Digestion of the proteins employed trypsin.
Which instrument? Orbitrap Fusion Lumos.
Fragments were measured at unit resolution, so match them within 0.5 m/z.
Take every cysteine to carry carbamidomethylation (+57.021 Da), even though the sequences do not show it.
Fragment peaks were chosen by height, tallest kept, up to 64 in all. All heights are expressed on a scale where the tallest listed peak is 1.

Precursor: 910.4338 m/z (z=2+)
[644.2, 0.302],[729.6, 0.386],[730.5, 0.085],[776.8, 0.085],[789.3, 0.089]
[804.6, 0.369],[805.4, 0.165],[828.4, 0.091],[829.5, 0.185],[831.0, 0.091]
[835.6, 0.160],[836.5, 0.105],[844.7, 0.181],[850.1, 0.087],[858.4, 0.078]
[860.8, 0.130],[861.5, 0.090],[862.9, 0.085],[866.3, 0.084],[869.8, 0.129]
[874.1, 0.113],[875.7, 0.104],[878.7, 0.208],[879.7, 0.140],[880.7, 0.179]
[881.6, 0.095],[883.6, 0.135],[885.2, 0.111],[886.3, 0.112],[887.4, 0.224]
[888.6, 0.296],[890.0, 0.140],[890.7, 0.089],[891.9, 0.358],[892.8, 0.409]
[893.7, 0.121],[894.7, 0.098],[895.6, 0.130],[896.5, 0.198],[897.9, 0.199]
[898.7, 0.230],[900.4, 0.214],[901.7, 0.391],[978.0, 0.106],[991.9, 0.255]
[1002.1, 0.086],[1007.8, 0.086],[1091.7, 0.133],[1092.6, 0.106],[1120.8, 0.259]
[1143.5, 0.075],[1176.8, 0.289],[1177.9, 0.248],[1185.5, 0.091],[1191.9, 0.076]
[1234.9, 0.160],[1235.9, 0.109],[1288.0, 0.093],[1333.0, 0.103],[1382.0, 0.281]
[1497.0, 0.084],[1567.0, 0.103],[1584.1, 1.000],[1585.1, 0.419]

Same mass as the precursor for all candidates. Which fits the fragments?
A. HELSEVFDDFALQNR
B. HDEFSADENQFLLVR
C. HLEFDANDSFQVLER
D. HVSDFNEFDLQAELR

D, i.e. HVSDFNEFDLQAELR.

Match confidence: confident, 99%
Assigned peaks: 729.6 -> y6 | 730.5 -> y6 isotope | 829.5 -> b7 | 844.7 -> y7 | 901.7 -> parent-H2O++ | 991.9 -> y8 | 1091.7 -> b9 | 1092.6 -> b9 isotope | 1120.8 -> y9 | 1234.9 -> y10 | 1235.9 -> y10 isotope | 1333.0 -> b11 | 1382.0 -> y11 | 1497.0 -> y12 | 1584.1 -> y13 | 1585.1 -> y13 isotope